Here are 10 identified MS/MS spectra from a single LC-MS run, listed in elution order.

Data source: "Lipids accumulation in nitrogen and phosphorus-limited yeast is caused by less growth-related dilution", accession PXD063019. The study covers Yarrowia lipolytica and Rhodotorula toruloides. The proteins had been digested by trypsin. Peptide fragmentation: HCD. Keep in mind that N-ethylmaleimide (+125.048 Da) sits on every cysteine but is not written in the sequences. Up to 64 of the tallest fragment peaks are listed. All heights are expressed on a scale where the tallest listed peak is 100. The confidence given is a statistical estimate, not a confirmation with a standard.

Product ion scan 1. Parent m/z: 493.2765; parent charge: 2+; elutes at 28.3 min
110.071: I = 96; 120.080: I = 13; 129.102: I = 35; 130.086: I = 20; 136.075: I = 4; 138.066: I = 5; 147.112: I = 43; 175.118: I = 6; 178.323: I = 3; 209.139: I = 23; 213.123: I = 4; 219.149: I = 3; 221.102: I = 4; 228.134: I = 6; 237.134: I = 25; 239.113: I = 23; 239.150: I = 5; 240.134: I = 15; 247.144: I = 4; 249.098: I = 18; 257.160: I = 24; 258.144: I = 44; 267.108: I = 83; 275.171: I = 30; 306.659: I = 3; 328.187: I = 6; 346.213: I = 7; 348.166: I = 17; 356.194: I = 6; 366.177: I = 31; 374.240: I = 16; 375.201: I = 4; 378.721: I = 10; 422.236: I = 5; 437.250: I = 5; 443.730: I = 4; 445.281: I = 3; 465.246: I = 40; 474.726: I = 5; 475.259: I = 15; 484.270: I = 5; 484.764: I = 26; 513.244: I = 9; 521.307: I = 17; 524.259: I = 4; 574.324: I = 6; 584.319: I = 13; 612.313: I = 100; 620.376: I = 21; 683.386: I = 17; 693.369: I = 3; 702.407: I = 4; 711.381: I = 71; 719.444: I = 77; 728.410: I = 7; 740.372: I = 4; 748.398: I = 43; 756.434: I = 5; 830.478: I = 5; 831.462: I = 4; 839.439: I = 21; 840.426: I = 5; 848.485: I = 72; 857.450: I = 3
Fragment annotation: 110.071 (imm(H)), 120.080 (imm(F)), 129.102 (y1-18), 130.086 (y1-17), 147.112 (y1), 219.149 (internal VF-28), 228.134 (internal VQ), 239.113 (a2), 247.144 (internal VF), 249.098 (b2-18), 257.160 (y2-18), 258.144 (y2-17), 267.108 (b2), 275.171 (y2), 306.659 (b5^2), 328.187 (internal EVV), 346.213 (internal VVF), 348.166 (b3-18), 356.194 (b6^2), 366.177 (b3), 374.240 (y3), 375.201 (internal FVQ), 437.250 (a4), 445.281 (internal VVFV), 465.246 (b4), 484.270 (precursor-18^2), 484.764 (precursor-17^2), 521.307 (y4), 584.319 (a5), 612.313 (b5), 620.376 (y5), 683.386 (a6), 693.369 (b6-18), 711.381 (b6), 719.444 (y6), 830.478 (y7-18), 831.462 (y7-17), 839.439 (b7), 848.485 (y7)
Shortlist:
1. HEVVFVQK [very strong]
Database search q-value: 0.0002

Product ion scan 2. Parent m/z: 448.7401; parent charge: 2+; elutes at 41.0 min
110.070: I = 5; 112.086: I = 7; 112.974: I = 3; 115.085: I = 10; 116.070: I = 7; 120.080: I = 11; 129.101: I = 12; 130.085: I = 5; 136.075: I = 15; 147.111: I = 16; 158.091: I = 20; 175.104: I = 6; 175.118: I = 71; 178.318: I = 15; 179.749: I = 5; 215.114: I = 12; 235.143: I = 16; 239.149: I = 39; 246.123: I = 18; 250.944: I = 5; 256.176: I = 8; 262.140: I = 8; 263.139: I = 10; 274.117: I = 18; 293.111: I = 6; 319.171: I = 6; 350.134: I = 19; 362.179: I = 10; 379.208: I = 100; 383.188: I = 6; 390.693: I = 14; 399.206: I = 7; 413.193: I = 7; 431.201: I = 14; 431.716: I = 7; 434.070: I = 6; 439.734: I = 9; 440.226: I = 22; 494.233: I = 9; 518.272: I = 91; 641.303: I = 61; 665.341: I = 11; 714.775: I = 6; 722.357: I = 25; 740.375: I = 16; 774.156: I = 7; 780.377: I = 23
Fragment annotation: 112.086 (imm(R-17)), 120.080 (imm(F)), 158.091 (y1-17), 175.118 (y1), 215.114 (y2-17), 239.149 (b2-17), 256.176 (b2), 362.179 (y3-17), 379.208 (y3), 390.693 (y6-17^2), 399.206 (y6^2), 439.734 (precursor-18^2), 440.226 (precursor-17^2), 494.233 (y4), 518.272 (b4), 641.303 (y5), 665.341 (b5), 722.357 (b6), 780.377 (y6-17)
Shortlist:
1. VRFDFGR [very strong]
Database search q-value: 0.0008

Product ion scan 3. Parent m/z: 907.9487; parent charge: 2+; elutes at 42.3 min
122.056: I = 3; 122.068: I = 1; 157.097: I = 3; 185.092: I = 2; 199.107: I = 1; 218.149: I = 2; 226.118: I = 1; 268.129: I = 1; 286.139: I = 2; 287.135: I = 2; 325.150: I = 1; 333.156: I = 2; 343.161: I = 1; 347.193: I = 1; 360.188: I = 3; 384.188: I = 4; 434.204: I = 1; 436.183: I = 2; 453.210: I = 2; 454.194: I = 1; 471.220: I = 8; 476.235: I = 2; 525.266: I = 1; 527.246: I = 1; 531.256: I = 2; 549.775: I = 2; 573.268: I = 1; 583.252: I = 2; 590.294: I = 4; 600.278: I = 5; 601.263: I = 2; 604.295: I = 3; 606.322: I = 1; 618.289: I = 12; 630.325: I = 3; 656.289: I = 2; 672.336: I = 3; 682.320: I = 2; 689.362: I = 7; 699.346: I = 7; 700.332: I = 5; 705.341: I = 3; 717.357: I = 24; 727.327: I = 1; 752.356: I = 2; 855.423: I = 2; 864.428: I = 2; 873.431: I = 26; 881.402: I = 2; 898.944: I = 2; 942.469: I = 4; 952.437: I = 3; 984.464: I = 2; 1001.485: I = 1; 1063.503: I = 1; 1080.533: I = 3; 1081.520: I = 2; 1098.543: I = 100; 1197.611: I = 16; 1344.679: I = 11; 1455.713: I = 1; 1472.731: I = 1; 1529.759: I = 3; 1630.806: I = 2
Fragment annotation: 157.097 (a2), 185.092 (b2), 199.107 (internal PT), 218.149 (y2), 226.118 (internal PQ), 268.129 (b3-18), 286.139 (b3), 287.135 (internal TGQ), 325.150 (b4-18), 333.156 (internal GQF), 343.161 (b4), 347.193 (y3), 384.188 (internal PTGQ), 434.204 (internal TGQF), 453.210 (b5-18), 454.194 (b5-17), 471.220 (b5), 476.235 (y4), 527.246 (internal PATQE), 531.256 (internal PTGQF), 549.775 (y10^2), 590.294 (a6), 600.278 (b6-18), 601.263 (b6-17), 604.295 (y5), 618.289 (b6), 630.325 (internal PTGQFV), 656.289 (internal PATQEE), 689.362 (a7), 699.346 (b7-18), 700.332 (b7-17), 705.341 (y6), 717.357 (b7), 855.423 (y8-18), 864.428 (y16^2), 873.431 (y8), 898.944 (precursor-18^2), 942.469 (b9), 984.464 (y9-17), 1001.485 (y9), 1080.533 (y10-18), 1081.520 (y10-17), 1098.543 (y10), 1197.611 (y11), 1344.679 (y12), 1455.713 (y13-17), 1472.731 (y13), 1529.759 (y14), 1630.806 (y15)
Shortlist:
1. SPTGQFVPQPATQEEAK [very strong]
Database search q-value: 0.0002

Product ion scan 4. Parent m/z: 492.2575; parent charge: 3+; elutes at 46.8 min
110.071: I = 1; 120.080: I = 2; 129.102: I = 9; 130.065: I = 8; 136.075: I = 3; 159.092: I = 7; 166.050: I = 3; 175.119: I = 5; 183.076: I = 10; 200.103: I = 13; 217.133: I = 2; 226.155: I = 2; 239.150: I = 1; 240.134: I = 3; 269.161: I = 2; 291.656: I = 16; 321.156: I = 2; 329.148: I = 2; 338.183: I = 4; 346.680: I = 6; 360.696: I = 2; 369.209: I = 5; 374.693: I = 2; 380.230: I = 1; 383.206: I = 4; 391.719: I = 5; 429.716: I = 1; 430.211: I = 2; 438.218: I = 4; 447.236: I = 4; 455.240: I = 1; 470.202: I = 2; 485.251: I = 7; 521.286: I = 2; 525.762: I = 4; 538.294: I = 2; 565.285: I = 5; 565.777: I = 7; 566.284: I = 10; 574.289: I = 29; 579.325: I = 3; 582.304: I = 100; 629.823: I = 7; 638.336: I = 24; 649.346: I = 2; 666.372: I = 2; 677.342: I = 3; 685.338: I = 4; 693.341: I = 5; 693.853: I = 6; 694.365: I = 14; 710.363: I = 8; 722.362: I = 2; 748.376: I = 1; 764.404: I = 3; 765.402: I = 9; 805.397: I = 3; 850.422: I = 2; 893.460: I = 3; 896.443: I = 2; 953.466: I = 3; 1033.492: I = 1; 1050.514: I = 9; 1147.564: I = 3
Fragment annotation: 120.080 (imm(F)), 136.075 (imm(Y)), 159.092 (imm(W)), 175.119 (y1), 183.076 (b2-17), 200.103 (b2), 226.155 (internal KP), 291.656 (y4^2), 321.156 (y2-17), 338.183 (y2), 374.693 (b7-17^2), 380.230 (internal KPPG), 383.206 (b7^2), 447.236 (b8^2), 485.251 (y3), 525.762 (y8^2), 565.777 (y9-17^2), 574.289 (y9^2), 579.325 (b6), 582.304 (y4), 629.823 (y10-17^2), 638.336 (y10^2), 693.341 (y5-17), 693.853 (y11-17^2), 710.363 (y5), 748.376 (b7-17), 765.402 (b7), 893.460 (b8), 896.443 (y6), 953.466 (y7), 1033.492 (y8-17), 1050.514 (y8), 1147.564 (y9)
Shortlist:
1. AQKPPGWQPFYR [very strong]
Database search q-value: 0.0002

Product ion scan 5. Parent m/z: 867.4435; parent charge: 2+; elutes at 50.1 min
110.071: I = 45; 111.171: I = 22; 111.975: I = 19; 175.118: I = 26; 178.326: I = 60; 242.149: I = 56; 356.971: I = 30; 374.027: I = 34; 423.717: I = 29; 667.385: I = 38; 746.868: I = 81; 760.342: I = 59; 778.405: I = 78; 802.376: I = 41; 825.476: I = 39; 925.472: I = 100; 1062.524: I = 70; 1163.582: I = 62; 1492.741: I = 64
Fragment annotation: 110.071 (imm(H)), 175.118 (y1), 242.149 (b2), 746.868 (y14^2), 778.405 (y8), 802.376 (y15-17^2), 925.472 (y9), 1062.524 (y10), 1163.582 (y11), 1492.741 (y14)
Shortlist:
1. IQIDTTHFVATSSASR [strong]
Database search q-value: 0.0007

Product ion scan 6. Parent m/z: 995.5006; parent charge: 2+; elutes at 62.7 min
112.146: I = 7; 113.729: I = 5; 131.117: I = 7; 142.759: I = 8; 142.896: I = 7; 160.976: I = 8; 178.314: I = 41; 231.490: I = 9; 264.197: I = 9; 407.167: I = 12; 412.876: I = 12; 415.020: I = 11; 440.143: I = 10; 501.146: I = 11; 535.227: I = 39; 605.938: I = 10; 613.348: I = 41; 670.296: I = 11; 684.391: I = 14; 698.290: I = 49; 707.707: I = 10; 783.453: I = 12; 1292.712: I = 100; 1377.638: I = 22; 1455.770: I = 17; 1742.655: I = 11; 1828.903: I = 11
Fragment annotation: 407.167 (b4), 535.227 (b5), 613.348 (y5), 670.296 (a6), 684.391 (y6), 698.290 (b6), 783.453 (y7), 1292.712 (y12), 1377.638 (b13), 1455.770 (y13)
Shortlist:
1. (pyro)-QASHQYPAQNVVAPPMLR [strong]
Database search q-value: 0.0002

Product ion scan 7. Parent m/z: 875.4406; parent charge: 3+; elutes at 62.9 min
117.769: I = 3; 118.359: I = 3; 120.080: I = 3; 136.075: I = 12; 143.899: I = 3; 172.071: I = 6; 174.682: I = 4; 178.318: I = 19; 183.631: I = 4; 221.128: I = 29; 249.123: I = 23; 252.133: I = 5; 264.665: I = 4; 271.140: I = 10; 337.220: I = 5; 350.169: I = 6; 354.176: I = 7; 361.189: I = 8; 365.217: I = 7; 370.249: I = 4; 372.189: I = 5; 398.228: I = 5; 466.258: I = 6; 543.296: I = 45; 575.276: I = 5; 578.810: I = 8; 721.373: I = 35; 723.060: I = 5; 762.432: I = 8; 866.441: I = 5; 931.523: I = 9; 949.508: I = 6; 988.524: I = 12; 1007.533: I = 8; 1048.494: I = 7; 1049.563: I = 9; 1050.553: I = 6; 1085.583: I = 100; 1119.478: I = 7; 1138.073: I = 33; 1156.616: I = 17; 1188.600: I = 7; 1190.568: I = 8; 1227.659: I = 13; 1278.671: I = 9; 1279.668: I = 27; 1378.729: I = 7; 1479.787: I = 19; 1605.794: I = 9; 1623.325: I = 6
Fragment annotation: 120.080 (imm(F)), 136.075 (imm(Y)), 221.128 (a2), 249.123 (b2), 252.133 (internal PGP), 350.169 (b3), 361.189 (y7^2), 365.217 (internal PGPL), 466.258 (y4), 543.296 (y11^2), 578.810 (y12^2), 721.373 (y7), 931.523 (y9), 988.524 (y10), 1085.583 (y11), 1138.073 (y23^2), 1156.616 (y12), 1188.600 (y24^2), 1227.659 (y13), 1605.794 (y16)
Shortlist:
1. TFTPEAGTTITNYAAPGPLPGTGPHR [strong]
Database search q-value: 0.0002
Probable co-eluting peptide: NGVTVTQTWTTSNVLK/2 at m/z 874.96, with 172.071 (b2), 271.140 (b3), 372.189 (b4), 762.432 (y7), 1049.563 (y9), 1278.671 (y11)

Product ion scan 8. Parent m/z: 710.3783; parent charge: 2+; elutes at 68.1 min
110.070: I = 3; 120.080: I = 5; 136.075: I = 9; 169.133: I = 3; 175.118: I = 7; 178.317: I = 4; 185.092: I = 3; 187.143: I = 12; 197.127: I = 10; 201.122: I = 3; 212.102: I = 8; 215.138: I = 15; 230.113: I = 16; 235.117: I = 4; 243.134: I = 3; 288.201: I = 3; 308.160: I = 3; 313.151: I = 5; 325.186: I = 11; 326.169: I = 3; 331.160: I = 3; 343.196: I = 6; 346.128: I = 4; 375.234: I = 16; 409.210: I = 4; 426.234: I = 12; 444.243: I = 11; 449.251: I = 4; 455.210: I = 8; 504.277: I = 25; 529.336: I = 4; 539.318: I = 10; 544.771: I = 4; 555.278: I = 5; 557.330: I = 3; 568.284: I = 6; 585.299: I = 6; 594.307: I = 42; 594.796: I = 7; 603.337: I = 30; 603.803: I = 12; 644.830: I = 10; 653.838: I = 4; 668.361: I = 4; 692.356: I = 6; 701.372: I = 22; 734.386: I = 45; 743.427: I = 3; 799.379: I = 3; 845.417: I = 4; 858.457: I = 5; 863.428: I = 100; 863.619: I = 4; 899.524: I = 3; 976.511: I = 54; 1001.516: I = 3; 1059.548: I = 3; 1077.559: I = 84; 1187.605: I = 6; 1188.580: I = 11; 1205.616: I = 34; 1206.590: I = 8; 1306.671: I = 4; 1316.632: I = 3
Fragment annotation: 175.118 (y1), 187.143 (a2), 197.127 (b2-18), 201.122 (internal SL), 212.102 (internal TQ-18), 215.138 (b2), 230.113 (internal TQ), 243.134 (internal LE), 288.201 (y2), 313.151 (internal TQT-18), 325.186 (b3-18), 326.169 (b3-17), 331.160 (internal TQT), 343.196 (b3), 375.234 (y3), 426.234 (b4-18), 444.243 (b4), 504.277 (y4), 529.336 (a5), 539.318 (b5-18), 557.330 (b5), 594.307 (y10-18^2), 594.796 (y10-17^2), 603.337 (y5), 644.830 (y11-18^2), 653.838 (y11^2), 668.361 (b6-18), 701.372 (precursor-18^2), 734.386 (y6), 845.417 (y7-18), 863.428 (y7), 976.511 (y8), 1059.548 (y9-18), 1077.559 (y9), 1187.605 (y10-18), 1188.580 (y10-17), 1205.616 (y10), 1306.671 (y11)
Shortlist:
1. LTQTLEMVESLR [very strong]
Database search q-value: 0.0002

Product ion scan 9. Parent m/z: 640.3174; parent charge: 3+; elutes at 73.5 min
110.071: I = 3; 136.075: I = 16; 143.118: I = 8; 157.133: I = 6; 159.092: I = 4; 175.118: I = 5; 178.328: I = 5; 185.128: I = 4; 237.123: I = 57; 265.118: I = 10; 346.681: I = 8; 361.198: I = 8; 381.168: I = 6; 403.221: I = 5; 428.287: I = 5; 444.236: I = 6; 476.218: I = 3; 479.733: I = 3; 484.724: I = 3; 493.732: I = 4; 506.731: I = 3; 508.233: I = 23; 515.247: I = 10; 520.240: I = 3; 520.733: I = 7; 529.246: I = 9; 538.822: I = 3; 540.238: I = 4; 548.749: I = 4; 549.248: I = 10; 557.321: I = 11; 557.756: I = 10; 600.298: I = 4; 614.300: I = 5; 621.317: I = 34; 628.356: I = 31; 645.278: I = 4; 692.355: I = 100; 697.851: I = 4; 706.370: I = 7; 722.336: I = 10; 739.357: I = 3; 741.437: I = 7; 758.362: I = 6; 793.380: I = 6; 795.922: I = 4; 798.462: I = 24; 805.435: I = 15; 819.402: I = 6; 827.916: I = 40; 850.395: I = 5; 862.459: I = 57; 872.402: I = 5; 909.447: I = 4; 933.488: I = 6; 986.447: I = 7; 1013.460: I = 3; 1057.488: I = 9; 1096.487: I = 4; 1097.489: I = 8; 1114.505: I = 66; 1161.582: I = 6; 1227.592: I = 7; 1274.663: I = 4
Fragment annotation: 110.071 (imm(H)), 136.075 (imm(Y)), 157.133 (internal IA-28), 159.092 (imm(W)), 175.118 (y1), 185.128 (internal IA), 237.123 (a2), 265.118 (b2), 346.681 (y5^2), 361.198 (y2), 381.168 (internal GWH), 403.221 (y6^2), 444.236 (y3-64), 484.724 (b8-18^2), 493.732 (b8^2), 508.233 (y3), 520.240 (b9-18^2), 520.733 (b9-17^2), 529.246 (b9^2), 548.749 (b10-18^2), 549.248 (b10-17^2), 557.321 (y4-64), 557.756 (b10^2), 614.300 (b11^2), 621.317 (y4), 628.356 (y5-64), 645.278 (b5), 692.355 (y5), 697.851 (b13-17^2), 741.437 (y6-64), 758.362 (b6), 795.922 (y14-64^2), 798.462 (y7-64), 805.435 (y6), 819.402 (y14-17^2), 827.916 (y14^2), 862.459 (y7), 872.402 (b7), 909.447 (y15^2), 933.488 (y8), 986.447 (b8), 1057.488 (b9), 1096.487 (b10-18), 1114.505 (b10), 1161.582 (y10), 1227.592 (b11), 1274.663 (y11)
Shortlist:
1. TYGWHLNNAGIALM(ox)WR [very strong]
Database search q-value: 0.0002

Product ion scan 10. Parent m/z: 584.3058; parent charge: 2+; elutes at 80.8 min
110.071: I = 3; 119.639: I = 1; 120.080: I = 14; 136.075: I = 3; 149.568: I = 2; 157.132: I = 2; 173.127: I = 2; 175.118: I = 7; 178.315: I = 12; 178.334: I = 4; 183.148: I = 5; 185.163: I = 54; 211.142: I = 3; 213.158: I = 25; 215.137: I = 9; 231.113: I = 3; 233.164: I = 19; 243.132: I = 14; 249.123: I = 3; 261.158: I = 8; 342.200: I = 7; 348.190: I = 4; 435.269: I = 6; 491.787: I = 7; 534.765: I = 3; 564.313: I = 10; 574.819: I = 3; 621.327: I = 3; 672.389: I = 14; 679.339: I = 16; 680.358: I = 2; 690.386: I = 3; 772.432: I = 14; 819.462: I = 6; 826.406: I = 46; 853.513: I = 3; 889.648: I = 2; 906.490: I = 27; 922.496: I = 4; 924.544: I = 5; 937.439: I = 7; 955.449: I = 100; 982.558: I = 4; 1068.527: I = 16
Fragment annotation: 120.080 (imm(F)), 175.118 (y1), 185.163 (a2), 213.158 (b2), 215.137 (internal LE-28), 233.164 (internal FL-28), 243.132 (internal LE), 261.158 (internal FL), 342.200 (b3), 435.269 (y3), 534.765 (y8^2), 564.313 (y4), 679.339 (y5), 826.406 (y6), 937.439 (y7-18), 955.449 (y7), 1068.527 (y8)
Shortlist:
1. VLEFDEFLR [very strong]
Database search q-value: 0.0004